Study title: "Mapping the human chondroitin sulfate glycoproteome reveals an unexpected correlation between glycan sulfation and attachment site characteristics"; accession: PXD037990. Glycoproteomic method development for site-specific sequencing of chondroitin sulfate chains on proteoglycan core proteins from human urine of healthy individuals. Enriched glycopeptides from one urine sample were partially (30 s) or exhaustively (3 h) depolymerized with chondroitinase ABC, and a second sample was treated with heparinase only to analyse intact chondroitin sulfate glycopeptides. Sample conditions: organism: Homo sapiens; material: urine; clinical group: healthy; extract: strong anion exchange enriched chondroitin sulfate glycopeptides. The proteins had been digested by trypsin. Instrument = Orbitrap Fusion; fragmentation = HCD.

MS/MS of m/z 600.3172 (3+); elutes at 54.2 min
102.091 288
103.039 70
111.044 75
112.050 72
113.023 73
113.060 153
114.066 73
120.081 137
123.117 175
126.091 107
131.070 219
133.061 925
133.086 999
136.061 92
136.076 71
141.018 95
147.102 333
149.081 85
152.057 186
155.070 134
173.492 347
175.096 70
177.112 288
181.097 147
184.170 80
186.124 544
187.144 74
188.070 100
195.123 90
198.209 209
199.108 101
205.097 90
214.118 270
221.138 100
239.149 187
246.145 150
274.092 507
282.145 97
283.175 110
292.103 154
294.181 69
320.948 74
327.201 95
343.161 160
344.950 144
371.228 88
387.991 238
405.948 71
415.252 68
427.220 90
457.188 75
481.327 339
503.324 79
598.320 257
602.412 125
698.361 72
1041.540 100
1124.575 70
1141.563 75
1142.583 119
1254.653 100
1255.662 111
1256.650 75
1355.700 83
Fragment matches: 120.081 [imm. F] | 133.061 [y1] | 186.124 [a2] | 214.118 [b2] | 246.145 [y2] | 343.161 [b3] | 427.220 [y4-NH3] | 1124.575 [y10-NH3] | 1141.563 [b10] | 1254.653 [b11] | 1255.662 [b11 M+1] | 1355.700 [b12]
Possible identities:
#1 NVETTLFQHAITPTLN (0.90)
Calculated monoisotopic mass: 1797.9261 Da
Precursor mass error: +2.0 ppm
Cleavages seen: 7 of 15
Measured neutral mass: 1797.930 Da
Cleavage: one end was not made by the enzyme